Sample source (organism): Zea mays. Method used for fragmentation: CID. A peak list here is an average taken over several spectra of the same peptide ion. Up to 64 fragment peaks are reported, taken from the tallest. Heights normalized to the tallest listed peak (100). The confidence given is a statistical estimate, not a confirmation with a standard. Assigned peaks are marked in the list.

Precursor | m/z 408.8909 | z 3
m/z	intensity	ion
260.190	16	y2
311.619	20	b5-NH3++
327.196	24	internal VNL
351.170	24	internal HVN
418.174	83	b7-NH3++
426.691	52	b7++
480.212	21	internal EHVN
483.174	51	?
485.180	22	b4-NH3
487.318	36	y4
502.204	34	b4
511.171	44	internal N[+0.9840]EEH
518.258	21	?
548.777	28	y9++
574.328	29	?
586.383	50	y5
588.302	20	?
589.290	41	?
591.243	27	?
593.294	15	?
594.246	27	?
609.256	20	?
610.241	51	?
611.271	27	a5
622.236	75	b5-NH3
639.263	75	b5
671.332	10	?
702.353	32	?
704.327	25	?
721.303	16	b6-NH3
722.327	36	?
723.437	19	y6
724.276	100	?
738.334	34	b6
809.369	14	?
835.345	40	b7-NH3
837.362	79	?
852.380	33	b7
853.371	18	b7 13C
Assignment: KN[+0.9840]EEHVNLIK (high, 99%)
Modifications: deamidation on N2 | Elemental formula: C53H89N15O18 | Monoisotopic mass: 1223.6510 Da | Share of listed intensity explained: 57% | Cleavages seen: 6 of 9